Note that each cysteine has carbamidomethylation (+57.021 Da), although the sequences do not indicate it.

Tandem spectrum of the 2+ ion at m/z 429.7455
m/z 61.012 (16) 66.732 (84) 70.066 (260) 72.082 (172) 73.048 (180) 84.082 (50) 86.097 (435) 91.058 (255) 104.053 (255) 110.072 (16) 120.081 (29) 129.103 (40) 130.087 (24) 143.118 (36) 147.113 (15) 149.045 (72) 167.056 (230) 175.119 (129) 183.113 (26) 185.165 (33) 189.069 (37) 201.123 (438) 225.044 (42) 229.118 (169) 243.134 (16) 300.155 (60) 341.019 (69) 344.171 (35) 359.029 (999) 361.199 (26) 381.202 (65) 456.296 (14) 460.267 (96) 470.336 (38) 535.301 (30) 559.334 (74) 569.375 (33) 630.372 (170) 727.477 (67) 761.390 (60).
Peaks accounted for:
175.119,y1
361.199,y2
460.267,y3
559.334,y4
630.372,y5
229.118,b2
300.155,b3
344.171,y2-NH3
201.123,a2
72.082,Imm-V
86.097,Imm-L/I
Call: DLAVVWR (confidence 98%)
Elemental formula: C40H63N11O10 | Calculated mass: 857.4759 Da | Mass error: +0.6 ppm | Cleavages seen: 5 of 6 | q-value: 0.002 | From protein: Transcriptional regulator, LysR family (Pden_0724, A1AZZ2) | Protein positions: 271-277

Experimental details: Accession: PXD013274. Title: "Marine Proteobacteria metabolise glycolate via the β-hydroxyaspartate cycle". Sample: Paracoccus denitrificans PD1222. Sample details: strain: PD1222; material: cells; time: mid-exponential phase; extract: SDS lysate, tryptic peptides (SP3). Proteolysis: trypsin. Mass spectrometer: Q Exactive.